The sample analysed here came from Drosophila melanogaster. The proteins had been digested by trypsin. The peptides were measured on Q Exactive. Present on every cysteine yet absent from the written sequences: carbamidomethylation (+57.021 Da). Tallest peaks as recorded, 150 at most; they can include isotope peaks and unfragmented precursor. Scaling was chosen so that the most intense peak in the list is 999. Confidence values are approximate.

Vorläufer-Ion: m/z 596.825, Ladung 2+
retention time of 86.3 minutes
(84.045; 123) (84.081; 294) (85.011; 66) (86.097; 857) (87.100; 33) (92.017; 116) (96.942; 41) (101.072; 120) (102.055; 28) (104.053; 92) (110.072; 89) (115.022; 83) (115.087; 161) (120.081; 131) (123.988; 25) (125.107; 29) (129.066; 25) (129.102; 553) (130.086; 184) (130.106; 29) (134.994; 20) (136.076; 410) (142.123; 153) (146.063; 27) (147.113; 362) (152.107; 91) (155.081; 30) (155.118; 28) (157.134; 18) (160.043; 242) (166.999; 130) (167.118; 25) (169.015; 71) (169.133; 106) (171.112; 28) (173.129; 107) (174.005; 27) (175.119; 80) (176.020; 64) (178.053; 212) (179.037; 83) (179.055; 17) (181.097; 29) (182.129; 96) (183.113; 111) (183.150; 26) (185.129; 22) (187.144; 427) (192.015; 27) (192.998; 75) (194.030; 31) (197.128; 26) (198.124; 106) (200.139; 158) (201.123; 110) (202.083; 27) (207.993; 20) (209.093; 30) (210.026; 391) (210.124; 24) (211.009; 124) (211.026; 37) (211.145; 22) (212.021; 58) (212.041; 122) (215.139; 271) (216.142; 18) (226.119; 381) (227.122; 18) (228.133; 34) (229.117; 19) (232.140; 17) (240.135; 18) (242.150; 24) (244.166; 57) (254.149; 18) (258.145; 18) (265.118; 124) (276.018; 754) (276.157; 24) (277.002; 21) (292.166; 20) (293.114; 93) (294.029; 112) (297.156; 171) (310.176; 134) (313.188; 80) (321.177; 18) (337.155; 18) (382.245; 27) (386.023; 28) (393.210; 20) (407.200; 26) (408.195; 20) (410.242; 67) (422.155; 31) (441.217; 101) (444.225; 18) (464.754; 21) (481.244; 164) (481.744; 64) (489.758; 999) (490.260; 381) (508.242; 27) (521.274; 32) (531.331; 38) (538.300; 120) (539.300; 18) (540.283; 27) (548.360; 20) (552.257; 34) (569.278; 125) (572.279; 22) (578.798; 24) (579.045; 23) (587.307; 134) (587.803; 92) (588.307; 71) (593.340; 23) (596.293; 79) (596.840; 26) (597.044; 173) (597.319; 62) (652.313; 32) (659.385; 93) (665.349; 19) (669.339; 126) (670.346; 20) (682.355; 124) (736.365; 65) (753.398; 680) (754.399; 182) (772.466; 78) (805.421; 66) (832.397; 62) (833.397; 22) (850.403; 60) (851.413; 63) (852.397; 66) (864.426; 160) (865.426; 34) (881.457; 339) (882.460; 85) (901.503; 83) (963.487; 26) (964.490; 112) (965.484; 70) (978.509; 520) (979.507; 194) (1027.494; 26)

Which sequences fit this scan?
- LTPQAIQMYK [99%]

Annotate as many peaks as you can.
- immonium Q-17, 84.045
- immonium K-17, 84.081
- immonium L/I, 86.097
- immonium L/I 13C, 87.100
- immonium Q, 101.072
- immonium M, 104.053
- y1-18, 129.102
- y1-17, 130.086
- y1-18 13C, 130.106
- immonium Y, 136.076
- y1, 147.113
- AI-28 internal, 157.134
- AI internal, 185.129
- a2, 187.144
- b2-18, 197.128
- PQ-28 internal, 198.124
- b2, 215.139
- b2 13C, 216.142
- PQ internal, 226.119
- PQ internal 13C, 227.122
- IQ internal, 242.150
- y2-18, 292.166
- PQA internal, 297.156
- y2, 310.176
- QAI internal, 313.188
- PQAI internal, 410.242
- y3, 441.217
- AIQM internal, 444.225
- y8-17^2+, 481.244
- y8-17^2+ 13C, 481.744
- y8^2+, 489.758
- y8^2+ 13C, 490.260
- PQAIQ internal, 538.300
- PQAIQ internal 13C, 539.300
- y9^2+, 540.283
- y4, 569.278
- PQAIQM internal, 669.339
- PQAIQM internal 13C, 670.346
- y5, 682.355
- y6-17, 736.365
- y6, 753.398
- y6 13C, 754.399
- y7-17, 864.426
- y7-17 13C, 865.426
- y7, 881.457
- y7 13C, 882.460
- y8, 978.509
- y8 13C, 979.507